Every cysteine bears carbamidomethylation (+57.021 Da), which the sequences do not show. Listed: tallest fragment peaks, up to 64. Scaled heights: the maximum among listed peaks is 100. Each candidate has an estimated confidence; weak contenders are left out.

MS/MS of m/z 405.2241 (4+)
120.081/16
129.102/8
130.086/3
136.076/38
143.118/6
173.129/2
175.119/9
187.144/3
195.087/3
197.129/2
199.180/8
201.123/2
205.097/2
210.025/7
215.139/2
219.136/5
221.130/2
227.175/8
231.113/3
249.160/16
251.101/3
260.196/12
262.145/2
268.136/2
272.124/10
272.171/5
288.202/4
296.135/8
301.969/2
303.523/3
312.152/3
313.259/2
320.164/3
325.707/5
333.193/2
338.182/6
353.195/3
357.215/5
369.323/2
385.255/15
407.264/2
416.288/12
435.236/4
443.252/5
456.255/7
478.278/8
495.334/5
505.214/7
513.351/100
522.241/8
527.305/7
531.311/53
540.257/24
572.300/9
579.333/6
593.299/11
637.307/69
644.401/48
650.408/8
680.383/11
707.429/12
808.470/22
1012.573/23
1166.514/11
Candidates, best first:
* ILTDYGFTGHPLRK (prob. 99%)
Chemical formula: C75H116N20O20
Observed mass: 1616.867 Da
Order not shown by the fragments: T3-D4, P11-K14
Marked peaks: {"513.351": "y4", "650.408": "y5 +H", "325.707": "y5(2+)", "707.429": "y6 +G", "808.470": "y7 +T", "478.278": "y8(2+) +F", "1012.573": "y9 +G", "227.175": "b2 +IL", "443.252": "b4 +TD", "129.102": "y1-H2O", "130.086": "y1-NH3", "637.307": "y11-NH3(2+)", "199.180": "a2", "187.144": "int. LT-CO", "195.087": "int. GH", "197.129": "int. LT-H2O", "205.097": "int. GF", "215.139": "int. LT", "296.135": "int. TGH", "120.081": "imm F", "136.076": "imm Y"}

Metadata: The sample material stems from Chlamydomonas reinhardtii. Recorded for this sample: material: cells, membrane-enriched pellet; treatment: control (UV-B blocked); time: 16 h; medium: High Salt Medium. Proteolytic enzyme: trypsin. Instrument | Q Exactive HF.